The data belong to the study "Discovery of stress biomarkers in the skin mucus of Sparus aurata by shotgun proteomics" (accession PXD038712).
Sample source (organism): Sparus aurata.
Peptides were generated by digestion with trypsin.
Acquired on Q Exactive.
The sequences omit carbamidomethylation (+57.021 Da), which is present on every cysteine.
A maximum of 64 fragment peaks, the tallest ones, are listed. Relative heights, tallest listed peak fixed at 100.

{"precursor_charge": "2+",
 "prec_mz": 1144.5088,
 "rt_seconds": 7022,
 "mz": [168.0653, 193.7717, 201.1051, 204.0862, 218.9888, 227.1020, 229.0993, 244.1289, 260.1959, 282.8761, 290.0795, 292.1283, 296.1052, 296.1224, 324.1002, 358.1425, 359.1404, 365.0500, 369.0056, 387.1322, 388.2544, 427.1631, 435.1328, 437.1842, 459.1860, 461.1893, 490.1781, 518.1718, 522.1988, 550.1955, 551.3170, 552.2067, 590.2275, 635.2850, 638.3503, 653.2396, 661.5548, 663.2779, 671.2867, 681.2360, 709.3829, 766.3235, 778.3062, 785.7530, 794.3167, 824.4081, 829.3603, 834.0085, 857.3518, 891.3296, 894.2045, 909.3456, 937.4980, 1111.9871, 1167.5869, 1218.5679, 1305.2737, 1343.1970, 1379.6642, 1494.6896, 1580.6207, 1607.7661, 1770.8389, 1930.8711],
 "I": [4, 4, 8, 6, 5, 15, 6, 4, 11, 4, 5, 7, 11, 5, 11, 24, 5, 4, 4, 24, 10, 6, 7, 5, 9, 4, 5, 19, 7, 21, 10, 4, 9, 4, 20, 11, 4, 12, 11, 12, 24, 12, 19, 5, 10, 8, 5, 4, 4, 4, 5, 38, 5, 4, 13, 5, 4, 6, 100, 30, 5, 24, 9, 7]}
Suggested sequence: MPECYLDPDTELDASYGALK
Confidence: 75%
Observed mass: 2287.003 Da
Peak annotations:
ion	m/z
y2 +LK	260.20
y4 +GA	388.25
y5 +Y	551.32
y6 +S	638.35
y7 +A	709.38
y8 +D	824.41
y9 +L	937.50
y11 +TE	1167.59
y13 +PD	1379.66
y14 +D	1494.69
y15 +L	1607.77
y16 +Y	1770.84
y17 +C	1930.87
b2 +MP	229.10
b3 +E	358.14
b4 +C	518.17
b5 +Y	681.24
b6 +L	794.32
b7 +D	909.35
b7-H2O	891.33
a2	201.11
a4	490.18
a5	653.24
a6	766.32
internal-PE	227.10
internal-EC	290.08
internal-YGA	292.13
internal-CY-CO	296.11
internal-CY	324.10
internal-PEC	387.13
internal-CYL	437.18
internal-PECY	550.20
internal-CYLD	552.21
internal-PECYL	663.28
internal-PDTELD	671.29
internal-PECYLD	778.31